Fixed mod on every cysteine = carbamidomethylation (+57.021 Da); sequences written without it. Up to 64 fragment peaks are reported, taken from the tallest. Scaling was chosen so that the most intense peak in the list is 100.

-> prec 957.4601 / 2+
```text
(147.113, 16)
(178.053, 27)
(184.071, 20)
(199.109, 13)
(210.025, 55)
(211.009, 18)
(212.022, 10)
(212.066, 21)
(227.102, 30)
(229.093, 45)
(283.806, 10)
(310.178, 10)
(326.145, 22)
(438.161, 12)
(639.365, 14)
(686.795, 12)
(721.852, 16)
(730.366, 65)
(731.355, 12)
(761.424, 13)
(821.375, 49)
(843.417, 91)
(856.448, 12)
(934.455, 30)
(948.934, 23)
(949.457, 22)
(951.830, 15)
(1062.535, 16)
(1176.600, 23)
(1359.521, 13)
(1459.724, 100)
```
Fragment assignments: y1 +K at 147.113, y2 +Y at 310.178, y7 at 821.375, y8 +L at 934.455, y10 +NK at 1176.600, y12 +PW at 1459.724, y12++ at 730.366, y14++ +PE at 843.417, b2 +NN at 229.093, b3 +P at 326.145, y12-NH3++ at 721.852, b2-NH3 at 212.066, b4-NH3 at 438.161, parent-NH3++ at 948.934, PE-CO internal at 199.109, PE internal at 227.102
Candidate sequences:
1) NNPEPWNKLGPNDQYK (very strong, 99%)
PTMs: none | Precursor mass error: -0.6 ppm | Explained intensity: 68% | Backbone bonds with an ion: 8 of 15 | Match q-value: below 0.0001 | Protein match: Cytochrome c oxidase subunit NDUFA4 (NDUFA4, O00483) | Residues: 48-63 | Species: Homo sapiens | Precursor neutral mass: 1912.906 Da | Order taken from the database: P5-W6, N7-K8, G10-Q14

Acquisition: Species listed for the study: Homo sapiens and Mus musculus. Enzymatic digestion was performed using trypsin. MS/MS acquired on Q Exactive.